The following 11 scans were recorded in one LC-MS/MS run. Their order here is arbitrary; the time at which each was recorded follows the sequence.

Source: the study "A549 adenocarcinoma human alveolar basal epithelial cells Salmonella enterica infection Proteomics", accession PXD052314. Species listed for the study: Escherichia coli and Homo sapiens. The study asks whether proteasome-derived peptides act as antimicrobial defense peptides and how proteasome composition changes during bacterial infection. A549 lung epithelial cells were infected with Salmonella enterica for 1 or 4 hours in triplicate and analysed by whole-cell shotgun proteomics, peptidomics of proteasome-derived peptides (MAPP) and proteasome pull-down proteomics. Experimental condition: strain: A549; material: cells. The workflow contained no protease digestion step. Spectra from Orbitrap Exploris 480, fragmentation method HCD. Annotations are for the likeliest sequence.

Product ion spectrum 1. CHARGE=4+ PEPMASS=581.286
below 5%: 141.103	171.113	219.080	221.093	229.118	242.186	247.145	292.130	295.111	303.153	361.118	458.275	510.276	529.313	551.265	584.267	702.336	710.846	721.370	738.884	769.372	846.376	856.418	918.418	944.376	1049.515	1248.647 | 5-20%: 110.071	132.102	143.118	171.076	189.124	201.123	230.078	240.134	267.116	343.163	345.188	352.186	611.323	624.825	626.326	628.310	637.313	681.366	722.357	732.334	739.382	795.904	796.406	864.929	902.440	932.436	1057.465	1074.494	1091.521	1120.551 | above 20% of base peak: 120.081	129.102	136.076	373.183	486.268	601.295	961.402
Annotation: 120.081 is immonium F, 132.102 is y1, 136.076 is immonium Y, 171.113 is y2-H2O, 189.124 is y2, 201.123 is internal-ID-CO, 221.093 is internal-YG, 229.118 is internal-ID, 230.078 is internal-ND, 242.186 is internal-IK, 267.116 is internal-MY-CO, 292.130 is internal-YQ, 295.111 is internal-MY, 343.163 is internal-NDI, 345.188 is a3, 352.186 is y3, 361.118 is internal-DMN, 373.183 is b3, 458.275 is a4, 486.268 is b4, 551.265 is internal-YQKM, 584.267 is b5-NH3, 601.295 is b5, 611.323 is y5, 624.825 is y10++, 628.310 is b11-H2O++, 637.313 is b11++, 681.366 is y11++, 702.336 is b12-NH3++, 710.846 is b12++, 722.357 is y6-NH3, 732.334 is b6, 738.884 is y12++, 739.382 is y6, 795.904 is y13++, 796.406 is y13++ isotope, 846.376 is b7, 856.418 is b14++, 902.440 is y7, 944.376 is b8-NH3, 961.402 is b8, 1049.515 is y8, 1057.465 is b9-NH3, 1074.494 is b9, 1120.551 is y9, 1248.647 is y10
Hits:
* RSEIDMNDIKAFYQKMYGI (prob. 99%)
RT (min): 79.0

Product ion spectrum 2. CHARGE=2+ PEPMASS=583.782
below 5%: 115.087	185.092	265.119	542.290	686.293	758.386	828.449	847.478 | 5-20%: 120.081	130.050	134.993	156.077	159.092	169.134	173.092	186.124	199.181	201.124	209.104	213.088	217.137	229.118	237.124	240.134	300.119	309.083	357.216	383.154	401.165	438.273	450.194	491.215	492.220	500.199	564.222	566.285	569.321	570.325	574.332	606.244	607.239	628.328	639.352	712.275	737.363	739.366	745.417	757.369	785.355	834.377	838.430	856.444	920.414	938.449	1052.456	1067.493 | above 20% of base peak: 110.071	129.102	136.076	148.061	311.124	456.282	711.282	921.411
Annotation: 130.050 is y1-H2O, 136.076 is immonium Y, 148.061 is y1, 185.092 is internal-PD-CO, 201.124 is a2, 213.088 is internal-PD, 229.118 is b2, 237.124 is internal-TY-CO, 265.119 is internal-TY, 300.119 is internal-PDS, 311.124 is y2, 357.216 is b3, 401.165 is internal-PDST, 438.273 is b4-H2O, 456.282 is b4, 711.282 is y6, 828.449 is a8, 838.430 is b8-H2O, 856.444 is b8, 938.449 is y8, 1067.493 is y9
Hits:
* VEKVPDSTYE (prob. 99%)
RT (min): 28.3

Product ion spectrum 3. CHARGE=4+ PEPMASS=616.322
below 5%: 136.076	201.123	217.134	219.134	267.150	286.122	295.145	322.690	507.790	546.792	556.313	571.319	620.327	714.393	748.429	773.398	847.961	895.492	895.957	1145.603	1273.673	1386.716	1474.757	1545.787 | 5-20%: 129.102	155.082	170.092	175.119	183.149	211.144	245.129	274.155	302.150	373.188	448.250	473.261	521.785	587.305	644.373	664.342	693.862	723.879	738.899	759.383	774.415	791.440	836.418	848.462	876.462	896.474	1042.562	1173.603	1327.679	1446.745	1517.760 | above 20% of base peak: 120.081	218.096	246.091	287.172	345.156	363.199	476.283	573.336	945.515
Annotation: 120.081 is immonium F, 155.082 is internal-PG, 175.119 is y1, 183.149 is internal-PL-CO, 211.144 is internal-PL, 217.134 is internal-PF-CO, 218.096 is a2, 245.129 is internal-PF, 246.091 is b2, 267.150 is internal-FF-CO, 286.122 is internal-MPG, 287.172 is y5++, 295.145 is internal-FF, 302.150 is internal-PGF, 322.690 is y6++, 345.156 is b3, 363.199 is y3, 373.188 is internal-PGFA, 473.261 is y9++, 476.283 is y4, 546.792 is b9++, 556.313 is y5-NH3, 573.336 is y5, 620.327 is b10++, 644.373 is y6, 693.862 is b11++, 748.429 is internal-PFPRLH, 759.383 is b12++, 774.415 is y7-NH3, 791.440 is y7, 836.418 is b14++, 848.462 is y8, 945.515 is y9, 1386.716 is b11, 1517.760 is b12
Hits:
* NMVPFPRLHFFMPGFAPLTSR (prob. 99%)
RT (min): 91.9

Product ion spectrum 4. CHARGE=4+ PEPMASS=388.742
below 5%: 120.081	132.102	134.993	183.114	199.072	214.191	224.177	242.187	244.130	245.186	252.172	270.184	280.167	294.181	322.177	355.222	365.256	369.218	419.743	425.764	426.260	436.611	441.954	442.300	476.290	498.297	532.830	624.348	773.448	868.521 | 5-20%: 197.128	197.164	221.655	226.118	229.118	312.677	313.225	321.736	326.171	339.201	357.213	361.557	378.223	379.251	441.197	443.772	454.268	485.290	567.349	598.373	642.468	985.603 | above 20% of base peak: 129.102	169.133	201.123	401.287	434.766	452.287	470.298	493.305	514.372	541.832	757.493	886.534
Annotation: 132.102 is y1, 169.133 is internal-PV-CO, 197.128 is internal-PV, 201.123 is a2, 214.191 is internal-LK-CO, 229.118 is b2, 242.187 is internal-LK, 244.130 is internal-DK, 245.186 is y2, 313.225 is y5-NH3++, 321.736 is y5++, 326.171 is internal-PVE, 339.201 is b3-H2O, 357.213 is b3, 361.557 is y9+++, 379.251 is y6++, 401.287 is y3, 434.766 is y7-H2O++, 441.197 is internal-PVED, 441.954 is y11+++, 442.300 is a4, 443.772 is y7++, 452.287 is b4-H2O, 470.298 is b4, 493.305 is y8++, 514.372 is y4, 532.830 is y9-H2O++, 541.832 is y9++, 567.349 is b5, 598.373 is y10++, 642.468 is y5, 757.493 is y6, 868.521 is y7-H2O, 886.534 is y7, 985.603 is y8
Hits:
* DLKLPVEDKIRII (prob. 99%)
RT (min): 68.1

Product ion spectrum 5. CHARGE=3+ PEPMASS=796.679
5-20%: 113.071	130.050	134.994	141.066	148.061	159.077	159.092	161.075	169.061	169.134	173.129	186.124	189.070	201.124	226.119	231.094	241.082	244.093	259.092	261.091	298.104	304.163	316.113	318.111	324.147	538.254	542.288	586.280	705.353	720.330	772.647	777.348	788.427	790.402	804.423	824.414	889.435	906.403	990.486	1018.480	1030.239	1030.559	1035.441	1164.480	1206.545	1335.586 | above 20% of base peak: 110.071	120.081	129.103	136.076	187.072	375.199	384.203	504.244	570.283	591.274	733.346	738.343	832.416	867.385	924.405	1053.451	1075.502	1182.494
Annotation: 110.071 is immonium H, 120.081 is immonium F, 130.050 is y1-H2O, 136.076 is immonium Y, 148.061 is y1, 159.077 is internal-GE-CO, 159.092 is immonium W, 161.075 is internal-GM-CO, 169.061 is internal-GE-H2O, 187.072 is internal-GE, 189.070 is internal-GM, 241.082 is internal-EE-H2O, 244.093 is internal-GEG, 259.092 is internal-EE, 261.091 is internal-ME, 298.104 is internal-EEG-H2O, 304.163 is y2, 316.113 is internal-EEG, 318.111 is internal-EGM, 324.147 is internal-HW, 375.199 is y3, 384.203 is b3, 504.244 is y4, 538.254 is b9++, 542.288 is a4, 570.283 is b4, 586.280 is internal-VHWY, 591.274 is y5, 705.353 is a5, 720.330 is y6-H2O, 733.346 is b5, 738.343 is y6, 804.423 is a6, 832.416 is b6, 867.385 is y7, 889.435 is b7, 906.403 is y8-H2O, 924.405 is y8, 990.486 is a8, 1018.480 is b8, 1035.441 is y9-H2O, 1053.451 is y9, 1075.502 is b9, 1164.480 is y10-H2O, 1182.494 is y10, 1206.545 is b10, 1335.586 is b11
Hits:
* FVHWYVGEGMEEGEFSEARE (prob. 99%)
RT (min): 64.7

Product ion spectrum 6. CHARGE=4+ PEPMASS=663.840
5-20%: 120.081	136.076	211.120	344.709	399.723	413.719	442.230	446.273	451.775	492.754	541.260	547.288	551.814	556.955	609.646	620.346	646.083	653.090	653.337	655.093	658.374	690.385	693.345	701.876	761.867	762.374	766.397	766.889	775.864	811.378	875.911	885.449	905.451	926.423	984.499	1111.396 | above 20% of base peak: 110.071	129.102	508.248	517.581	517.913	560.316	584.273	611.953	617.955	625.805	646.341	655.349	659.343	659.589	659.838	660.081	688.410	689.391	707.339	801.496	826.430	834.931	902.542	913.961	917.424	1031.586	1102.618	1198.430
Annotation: 110.071 is immonium H, 120.081 is immonium F, 136.076 is immonium Y, 211.120 is b2-NH3, 344.709 is y6++, 413.719 is b7++, 442.230 is b8++, 446.273 is y4, 451.775 is y8++, 492.754 is b9++, 517.581 is b13+++, 517.913 is b13+++ isotope, 541.260 is b14+++, 551.814 is y10++, 556.955 is y14+++, 560.316 is y5, 584.273 is b15+++, 609.646 is y16+++, 617.955 is b16+++, 620.346 is y11++, 625.805 is b11++, 646.083 is y22++++, 659.343 is parent-H2O++++, 659.589 is parent-NH3++++, 659.838 is parent-NH3++++ isotope, 688.410 is y6, 701.876 is y12++, 707.339 is b12++, 766.397 is y13++, 775.864 is b13++, 801.496 is y7, 811.378 is b14++, 826.430 is b7, 834.931 is y14++, 875.911 is b15++, 885.449 is y15++, 902.542 is y8, 905.451 is y16-NH3++, 913.961 is y16++, 917.424 is b16-H2O++, 926.423 is b16++, 984.499 is b9, 1031.586 is y9, 1102.618 is y10
Hits:
* ARLNFSHGTHEYHAETIKNVRTA (prob. 99%)
RT (min): 30.2

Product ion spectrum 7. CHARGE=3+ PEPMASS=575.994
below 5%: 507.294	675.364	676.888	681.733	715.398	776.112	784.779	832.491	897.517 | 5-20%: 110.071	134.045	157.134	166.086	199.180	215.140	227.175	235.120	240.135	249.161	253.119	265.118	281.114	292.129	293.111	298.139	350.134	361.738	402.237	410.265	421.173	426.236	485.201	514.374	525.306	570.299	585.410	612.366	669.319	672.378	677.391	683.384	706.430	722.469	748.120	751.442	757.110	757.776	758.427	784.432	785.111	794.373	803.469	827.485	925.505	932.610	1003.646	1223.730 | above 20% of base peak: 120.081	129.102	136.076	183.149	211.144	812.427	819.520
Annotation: 110.071 is immonium H, 136.076 is immonium Y, 183.149 is a2, 199.180 is internal-IL-CO, 211.144 is b2, 227.175 is internal-IL, 235.120 is internal-PH, 265.118 is internal-YE-CO, 292.129 is internal-GYA, 293.111 is internal-YE, 350.134 is internal-YEG, 361.738 is y6++, 410.265 is y7++, 421.173 is internal-EGYA, 514.374 is y4, 585.410 is y5, 612.366 is y11++, 676.888 is y12++, 677.391 is y12++ isotope, 722.469 is y6, 758.427 is y13++, 794.373 is b7, 819.520 is y7, 932.610 is y8, 1003.646 is y9, 1223.730 is y11
Hits:
* PIYEGYALPHAILRL (prob. 99%)
RT (min): 77.4

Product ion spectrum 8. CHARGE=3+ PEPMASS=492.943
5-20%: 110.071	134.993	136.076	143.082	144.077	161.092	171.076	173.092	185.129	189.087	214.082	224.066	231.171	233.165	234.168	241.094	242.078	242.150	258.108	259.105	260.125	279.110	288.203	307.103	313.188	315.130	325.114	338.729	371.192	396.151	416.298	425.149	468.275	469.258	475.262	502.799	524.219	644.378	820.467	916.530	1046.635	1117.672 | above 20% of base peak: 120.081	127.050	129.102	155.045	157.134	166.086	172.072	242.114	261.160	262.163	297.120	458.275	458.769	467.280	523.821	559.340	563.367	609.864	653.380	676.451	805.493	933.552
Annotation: 120.081 is immonium F, 144.077 is a2, 155.045 is b2-NH3, 157.134 is internal-AI-CO, 161.092 is internal-ST-CO, 171.076 is internal-ST-H2O, 172.072 is b2, 173.092 is internal-TA, 185.129 is internal-AI, 189.087 is internal-ST, 233.165 is internal-LF-CO, 241.094 is b3-H2O, 242.078 is b3-NH3, 242.114 is internal-STA-H2O, 242.150 is internal-IQ, 258.108 is internal-QE, 259.105 is b3, 260.125 is internal-STA, 261.160 is internal-LF, 288.203 is y2, 313.188 is internal-AIQ, 338.729 is y5++, 371.192 is internal-IQE, 416.298 is y3, 458.275 is y7-H2O++, 458.769 is y7-NH3++, 467.280 is y7++, 523.821 is y8++, 559.340 is y9++, 563.367 is y4, 609.864 is y10++, 644.378 is y11-H2O++, 653.380 is y11++, 676.451 is y5, 805.493 is y6, 916.530 is y7-NH3, 933.552 is y7, 1046.635 is y8, 1117.672 is y9
Hits:
* GNSTAIQELFKRI (prob. 99%)
RT (min): 72.6

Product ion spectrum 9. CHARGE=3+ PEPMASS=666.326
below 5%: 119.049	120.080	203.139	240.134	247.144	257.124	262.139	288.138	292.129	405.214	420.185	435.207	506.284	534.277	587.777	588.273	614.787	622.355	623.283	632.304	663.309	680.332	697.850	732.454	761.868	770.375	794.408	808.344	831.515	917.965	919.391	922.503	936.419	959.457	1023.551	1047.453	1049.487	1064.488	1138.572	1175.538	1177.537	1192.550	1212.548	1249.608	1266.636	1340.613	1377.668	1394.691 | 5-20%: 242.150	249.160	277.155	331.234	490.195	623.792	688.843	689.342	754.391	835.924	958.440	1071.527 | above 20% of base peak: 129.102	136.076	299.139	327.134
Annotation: 136.076 is immonium Y, 203.139 is y2, 242.150 is internal-IQ, 249.160 is internal-YI-CO, 257.124 is internal-QQ, 277.155 is internal-YI, 292.129 is internal-YQ, 299.139 is a2, 327.134 is b2, 331.234 is y3, 405.214 is internal-YIQ, 490.195 is b3, 622.355 is y5, 688.843 is y12-H2O++, 689.342 is y12-NH3++, 697.850 is y12++, 754.391 is y13++, 794.408 is y7, 835.924 is y14++, 922.503 is y8, 1023.551 is y9, 1138.572 is y10, 1249.608 is y11-NH3, 1266.636 is y11, 1377.668 is y12-NH3, 1394.691 is y12
Hits:
* YYYIQQDTKGDYQKAL (prob. 99%)
RT (min): 47.1

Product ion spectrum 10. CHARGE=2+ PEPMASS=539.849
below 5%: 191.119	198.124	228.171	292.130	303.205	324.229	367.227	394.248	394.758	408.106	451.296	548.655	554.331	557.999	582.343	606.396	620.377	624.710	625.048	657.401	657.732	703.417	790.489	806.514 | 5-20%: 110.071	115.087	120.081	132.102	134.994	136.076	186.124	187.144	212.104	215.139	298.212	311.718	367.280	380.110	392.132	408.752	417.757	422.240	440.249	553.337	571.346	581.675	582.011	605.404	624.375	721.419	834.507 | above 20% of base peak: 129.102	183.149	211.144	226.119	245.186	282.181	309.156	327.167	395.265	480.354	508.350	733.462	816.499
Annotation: 132.102 is y1, 183.149 is a2, 187.144 is internal-TL-CO, 198.124 is internal-PQ-CO, 211.144 is b2, 215.139 is internal-TL, 226.119 is internal-PQ, 245.186 is y2, 282.181 is b3, 298.212 is internal-LAL, 309.156 is internal-PQT-H2O, 324.229 is internal-LLP, 327.167 is internal-PQT, 395.265 is b4, 440.249 is internal-LPQT, 480.354 is a5, 508.350 is b5, 553.337 is y5-H2O, 571.346 is y5, 605.404 is b6, 733.462 is b7, 806.514 is a8, 816.499 is b8-H2O, 834.507 is b8
Hits:
* PLALLPQTLL (prob. 99%)
RT (min): 97.5

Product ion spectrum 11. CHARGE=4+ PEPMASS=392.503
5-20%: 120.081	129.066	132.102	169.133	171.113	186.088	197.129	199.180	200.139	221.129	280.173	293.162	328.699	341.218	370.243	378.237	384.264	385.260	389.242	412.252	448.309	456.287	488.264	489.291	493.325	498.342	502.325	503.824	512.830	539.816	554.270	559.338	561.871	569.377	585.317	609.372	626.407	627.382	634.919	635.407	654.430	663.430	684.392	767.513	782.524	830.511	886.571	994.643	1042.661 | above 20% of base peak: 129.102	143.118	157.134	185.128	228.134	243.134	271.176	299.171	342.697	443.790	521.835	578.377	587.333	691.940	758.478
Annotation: 129.066 is internal-AG, 132.102 is y1, 143.118 is internal-GI-CO, 157.134 is a2, 171.113 is internal-GI, 185.128 is b2, 186.088 is internal-AGG, 200.139 is internal-AK, 228.134 is internal-GGI, 243.134 is y2-H2O, 271.176 is a4, 299.171 is b4, 341.218 is internal-GGII, 370.243 is internal-GAKI, 389.242 is y3, 412.252 is b5, 443.790 is y8++, 493.325 is y9++, 502.325 is y4, 512.830 is y10-H2O++, 521.835 is y10++, 569.377 is y11-H2O++, 578.377 is y11++, 626.407 is y12-NH3++, 634.919 is y12++, 654.430 is y13-H2O++, 663.430 is y13++, 691.940 is y14++, 758.478 is y7, 886.571 is y8, 1042.661 is y10
Hits:
* LAGGIIGVKGAKIKEL (prob. 99%)
RT (min): 49.3